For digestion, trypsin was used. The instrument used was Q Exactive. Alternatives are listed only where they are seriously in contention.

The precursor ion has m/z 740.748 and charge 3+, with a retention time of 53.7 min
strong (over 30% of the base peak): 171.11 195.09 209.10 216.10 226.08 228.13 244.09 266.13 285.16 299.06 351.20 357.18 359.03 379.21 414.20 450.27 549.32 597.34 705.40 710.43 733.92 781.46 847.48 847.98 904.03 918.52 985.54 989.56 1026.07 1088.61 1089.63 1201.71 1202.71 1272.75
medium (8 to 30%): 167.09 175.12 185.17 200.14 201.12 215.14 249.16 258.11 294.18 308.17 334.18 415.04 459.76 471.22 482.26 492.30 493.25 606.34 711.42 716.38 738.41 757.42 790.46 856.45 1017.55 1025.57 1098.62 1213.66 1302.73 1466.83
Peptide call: GINELNIGHALVAHALFVGFK, 0.99
Chemical formula: C104H162N28O26; Intensity explained: 70%; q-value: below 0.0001; Order not shown by the fragments: G1-I2, L11-V12, F20-K21
Annotated peaks: int GH-CO (167.09), b2+ (171.11), int GH (195.09), int IN-CO (200.14), int HA (209.10), int NE-CO (216.10), int NE-H2O (226.08), int IN (228.13), int NE (244.09), int GHA (266.13), b3+ (285.16), y2+ (294.18), int IGH (308.17), y3-NH3+ (334.18), y3+ (351.20), int INE (357.18), int IGHA (379.21), b4+ (414.20), y4+ (450.27), y8++ (459.76), int NELN (471.22), y5+ (597.34), y13++ (705.40), y6+ (710.43), y14++ (733.92), y7+ (781.46), y15++ (790.46), y16++ (847.48), y16++ isotope (847.98), y17++ (904.03), y8+ (918.52), y9+ (989.56), y19++ (1025.57), y19++ isotope (1026.07), y11+ (1201.71), y11+ isotope (1202.71), b12-H2O+ (1213.66), y12+ (1272.75), b13+ (1302.73), y14+ (1466.83)